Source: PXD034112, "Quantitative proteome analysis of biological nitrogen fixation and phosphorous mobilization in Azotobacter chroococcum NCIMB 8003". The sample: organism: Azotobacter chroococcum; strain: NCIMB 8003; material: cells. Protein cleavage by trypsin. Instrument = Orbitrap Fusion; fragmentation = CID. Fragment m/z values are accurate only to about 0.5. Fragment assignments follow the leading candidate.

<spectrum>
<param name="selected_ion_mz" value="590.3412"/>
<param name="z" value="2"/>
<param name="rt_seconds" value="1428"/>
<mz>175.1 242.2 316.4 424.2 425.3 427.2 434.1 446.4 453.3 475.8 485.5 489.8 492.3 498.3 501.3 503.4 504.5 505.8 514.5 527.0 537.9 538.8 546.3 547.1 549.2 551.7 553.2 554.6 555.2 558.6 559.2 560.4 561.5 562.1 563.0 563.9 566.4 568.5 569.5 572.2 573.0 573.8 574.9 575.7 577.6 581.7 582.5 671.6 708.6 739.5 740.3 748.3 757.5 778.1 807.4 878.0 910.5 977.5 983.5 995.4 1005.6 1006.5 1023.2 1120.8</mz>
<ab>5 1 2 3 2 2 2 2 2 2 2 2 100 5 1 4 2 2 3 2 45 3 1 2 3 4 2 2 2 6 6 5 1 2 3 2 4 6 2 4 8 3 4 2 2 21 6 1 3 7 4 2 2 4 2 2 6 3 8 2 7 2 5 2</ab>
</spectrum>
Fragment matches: 175.1 y1; 424.2 y3-17; 739.5 b7; 910.5 y8
Best hit: RLPTSALHER, probability 0.98
PTMs: none
Formula: C50H86N18O15
Calculated mass: 1178.6520 Da
Cleavages seen: 3 of 9
Neutral mass: 1178.668 Da
Order not fixed by the main ion series: R1-L2, P3-L7, H8-E9